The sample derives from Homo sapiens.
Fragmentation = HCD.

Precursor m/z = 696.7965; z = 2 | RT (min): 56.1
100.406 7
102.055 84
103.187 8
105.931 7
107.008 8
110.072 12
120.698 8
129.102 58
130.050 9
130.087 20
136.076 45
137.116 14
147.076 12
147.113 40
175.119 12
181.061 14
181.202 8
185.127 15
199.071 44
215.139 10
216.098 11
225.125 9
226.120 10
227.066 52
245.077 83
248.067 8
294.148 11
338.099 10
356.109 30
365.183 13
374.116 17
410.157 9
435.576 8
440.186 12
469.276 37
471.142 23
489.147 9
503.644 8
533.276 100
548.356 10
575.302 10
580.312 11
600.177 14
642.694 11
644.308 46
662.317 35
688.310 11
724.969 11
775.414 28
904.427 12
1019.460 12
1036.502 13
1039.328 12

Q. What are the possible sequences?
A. EDEDEIEPAAM(+15.99)K
ID confidence: 0.99

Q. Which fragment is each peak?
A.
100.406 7 unassigned
102.055 84 a1
103.187 8 unassigned
105.931 7 unassigned
107.008 8 unassigned
110.072 12 unassigned
120.698 8 unassigned
129.102 58 y1-H2O
130.050 9 unassigned
130.087 20 y1-NH3
136.076 45 unassigned
137.116 14 unassigned
147.076 12 unassigned
147.113 40 y1
175.119 12 unassigned
181.061 14 unassigned
181.202 8 unassigned
185.127 15 unassigned
199.071 44 unassigned
215.139 10 unassigned
216.098 11 unassigned
225.125 9 unassigned
226.120 10 unassigned
227.066 52 b2-H2O
245.077 83 b2
248.067 8 unassigned
294.148 11 y2
338.099 10 unassigned
356.109 30 b3-H2O
365.183 13 y3
374.116 17 b3
410.157 9 unassigned
435.576 8 unassigned
440.186 12 unassigned
469.276 37 y5-CH4SO
471.142 23 b4-H2O
489.147 9 b4
503.644 8 unassigned
533.276 100 y5
548.356 10 unassigned
575.302 10 unassigned
580.312 11 unassigned
600.177 14 b5-H2O
642.694 11 unassigned
644.308 46 y6-H2O
662.317 35 y6
688.310 11 unassigned
724.969 11 unassigned
775.414 28 y7
904.427 12 y8
1019.460 12 y9
1036.502 13 unassigned
1039.328 12 unassigned

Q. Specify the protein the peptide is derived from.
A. Nucleolin (NCL, P19338), residues 165 to 176.

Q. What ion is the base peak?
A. Peak m/z 533.276 -> y5: the last 5 residues (PAAMK), charge 1+.